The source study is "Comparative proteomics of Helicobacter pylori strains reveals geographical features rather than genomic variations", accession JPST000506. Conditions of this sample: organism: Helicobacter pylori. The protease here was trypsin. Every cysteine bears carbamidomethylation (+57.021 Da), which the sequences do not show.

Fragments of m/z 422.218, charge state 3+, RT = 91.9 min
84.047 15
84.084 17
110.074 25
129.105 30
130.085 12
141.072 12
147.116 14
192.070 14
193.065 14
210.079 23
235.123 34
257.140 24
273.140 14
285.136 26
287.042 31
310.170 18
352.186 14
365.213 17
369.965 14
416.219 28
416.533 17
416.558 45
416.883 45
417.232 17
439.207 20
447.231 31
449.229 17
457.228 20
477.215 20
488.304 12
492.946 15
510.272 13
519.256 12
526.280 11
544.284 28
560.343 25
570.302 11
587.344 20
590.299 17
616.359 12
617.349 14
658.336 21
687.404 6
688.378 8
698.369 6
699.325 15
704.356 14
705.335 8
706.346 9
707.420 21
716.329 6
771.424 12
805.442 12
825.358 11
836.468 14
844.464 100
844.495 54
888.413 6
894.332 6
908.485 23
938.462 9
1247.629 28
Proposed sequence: QVEHLNPHYK [0.99]
Molecular formula: C57H85N17O16
Theoretical neutral mass: 1263.6360 Da
Share of listed intensity explained: 27%
Cleavages seen: 7 of 9
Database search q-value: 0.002
Protein match: Ribonuclease J (rnj, P56185)
Location: 123-132
Protein's organism: Helicobacter pylori
Measured neutral mass: 1263.632 Da
Peptide ends: one end was not made by the enzyme
Order taken from the database: Q1-V2, H8-Y9
What each peak is: 110.074 is H immonium, 129.105 is y1-H2O, 130.085 is y1-NH3, 147.116 is y1, 352.186 is b6-H2O++, 416.219 is precursor-H2O+++, 447.231 is y3, 477.215 is b4-NH3, 519.256 is y8++, 526.280 is y4-H2O, 544.284 is y4, 590.299 is b5-NH3, 658.336 is y5, 704.356 is b6-NH3, 771.424 is y6, 908.485 is y7, 938.462 is b8-NH3